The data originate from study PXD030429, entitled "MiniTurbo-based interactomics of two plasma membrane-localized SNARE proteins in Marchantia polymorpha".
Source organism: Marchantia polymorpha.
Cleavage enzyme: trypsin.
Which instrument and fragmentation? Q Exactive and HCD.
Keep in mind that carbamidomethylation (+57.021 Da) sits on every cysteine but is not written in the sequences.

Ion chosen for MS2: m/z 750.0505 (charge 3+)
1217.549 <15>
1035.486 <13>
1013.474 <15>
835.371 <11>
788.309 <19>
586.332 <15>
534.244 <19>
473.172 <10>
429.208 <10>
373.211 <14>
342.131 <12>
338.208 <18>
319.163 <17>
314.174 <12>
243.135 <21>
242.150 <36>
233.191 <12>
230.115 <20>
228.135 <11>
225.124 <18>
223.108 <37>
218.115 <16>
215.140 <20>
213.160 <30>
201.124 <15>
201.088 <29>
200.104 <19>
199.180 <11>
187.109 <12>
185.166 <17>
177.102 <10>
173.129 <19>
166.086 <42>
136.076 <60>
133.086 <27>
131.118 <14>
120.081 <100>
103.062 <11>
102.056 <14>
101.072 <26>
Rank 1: ELLAEEAQEFGLSSVVVQTQA 90%
Modifications: none | Molecular formula: C98H158N24O36 | Theoretical neutral mass: 2247.1271 Da | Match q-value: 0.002 | From protein: Anamorsin homolog (Mp_5g14280, A0AAF6BI97) | Position in protein: 100-120 | Measured neutral mass: 2247.130 Da | Cleavage: one end was not made by the enzyme | Order not fixed by the main ion series: E1-L2, L3-E9, F10-Q18, Q20-A21
Fragment matches: 101.072 = Imm-Q | 102.056 = a1 | 120.081 = Imm-F | 200.104 = y2-H2O | 201.088 = y2-NH3 | 215.140 = a2 | 218.115 = y2 | 225.124 = b2-H2O | 243.135 = b2 | 314.174 = internal LAE | 319.163 = y3 | 338.208 = b3-H2O | 373.211 = internal SSVV | 429.208 = y4-H2O | 1013.474 = b9